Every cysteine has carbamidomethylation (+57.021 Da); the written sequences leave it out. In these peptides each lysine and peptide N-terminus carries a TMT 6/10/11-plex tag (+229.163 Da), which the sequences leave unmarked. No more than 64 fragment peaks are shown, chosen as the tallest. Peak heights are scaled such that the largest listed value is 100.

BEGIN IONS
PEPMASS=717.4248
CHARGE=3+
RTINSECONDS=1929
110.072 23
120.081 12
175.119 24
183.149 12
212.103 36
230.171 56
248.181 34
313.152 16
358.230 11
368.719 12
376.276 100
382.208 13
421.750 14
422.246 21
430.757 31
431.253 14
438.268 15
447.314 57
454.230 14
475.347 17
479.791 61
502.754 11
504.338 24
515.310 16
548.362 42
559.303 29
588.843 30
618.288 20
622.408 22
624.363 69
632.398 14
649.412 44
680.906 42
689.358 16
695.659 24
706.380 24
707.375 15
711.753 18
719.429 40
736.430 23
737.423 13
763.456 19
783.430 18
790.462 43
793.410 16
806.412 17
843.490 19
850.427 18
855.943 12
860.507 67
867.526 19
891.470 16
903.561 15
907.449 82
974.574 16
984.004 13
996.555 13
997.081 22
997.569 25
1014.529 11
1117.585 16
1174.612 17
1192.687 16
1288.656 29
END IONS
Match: QKQDAFALASQQK
Confidence in the match: 99%
Modified residues: only the fixed ones
Formula: C87[13C]12H163N22[15N]3O27
Calculated monoisotopic mass: 2149.2464 Da
Precursor mass error: +2.9 ppm
Explained intensity: 35%
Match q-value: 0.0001
Order not shown by the fragments: K2-D4
Peak identities:
  120.081 imm F
  230.171 tag ion
  358.230 b1
  376.276 y1
  479.791 b4 2+
  504.338 y2
  515.310 b5 2+
  588.843 b6 2+
  624.363 b7 2+
  632.398 y3
  680.906 b8 2+
  711.753 precursor-NH3 3+
  719.429 y4
  790.462 y5
  903.561 y6
  974.574 y7
  1192.687 y9

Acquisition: The sample analysed here came from Rattus norvegicus. Experimental condition: material: adenohypophysis; multiplexed conditions: negative control and GnRH (gonadorelin) treated. The digestion used trypsin. Acquired on Q Exactive HF with HCD.